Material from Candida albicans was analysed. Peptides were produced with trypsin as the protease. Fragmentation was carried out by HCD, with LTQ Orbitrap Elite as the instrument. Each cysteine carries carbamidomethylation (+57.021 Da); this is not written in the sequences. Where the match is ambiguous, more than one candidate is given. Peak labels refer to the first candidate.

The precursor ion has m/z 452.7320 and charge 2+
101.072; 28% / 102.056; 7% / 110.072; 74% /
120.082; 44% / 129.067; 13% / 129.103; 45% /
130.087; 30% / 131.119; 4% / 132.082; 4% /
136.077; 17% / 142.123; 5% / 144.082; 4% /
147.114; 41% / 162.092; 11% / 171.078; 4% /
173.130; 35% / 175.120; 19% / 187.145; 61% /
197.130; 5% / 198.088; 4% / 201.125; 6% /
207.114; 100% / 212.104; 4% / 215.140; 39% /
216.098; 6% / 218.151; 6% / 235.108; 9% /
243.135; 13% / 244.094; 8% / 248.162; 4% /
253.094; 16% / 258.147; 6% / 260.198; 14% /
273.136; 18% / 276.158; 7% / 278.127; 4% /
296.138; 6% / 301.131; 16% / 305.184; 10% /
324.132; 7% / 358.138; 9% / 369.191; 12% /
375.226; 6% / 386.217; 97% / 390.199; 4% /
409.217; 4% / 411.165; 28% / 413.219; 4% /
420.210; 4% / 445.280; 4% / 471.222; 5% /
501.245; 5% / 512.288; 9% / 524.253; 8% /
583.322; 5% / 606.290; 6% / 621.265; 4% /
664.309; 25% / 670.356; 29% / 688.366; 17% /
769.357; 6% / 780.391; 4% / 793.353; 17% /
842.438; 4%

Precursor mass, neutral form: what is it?
Neutral mass: 903.449 Da; formula: (m/z − 1.00728) × 2.

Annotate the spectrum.
mz,ion
147.114,y1
260.198,y2
375.226,y3
512.288,y4
583.322,y5
670.356,y6
409.217,y7²⁺
235.108,b2
129.103,y1-H2O
130.087,y1-NH3
207.114,a2
278.127,int SAH-H2O
296.138,int SAH
324.132,int AHD
411.165,int SAHD
110.072,immonium H
120.082,immonium F

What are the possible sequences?
SFSAHDLK, near certain, 99%
Probable co-eluting peptide: HYWDGTK (2+, m/z 453.71): y2 248.162, b2 301.131, y3 305.184, y4 420.210, y5 606.290, y6 769.357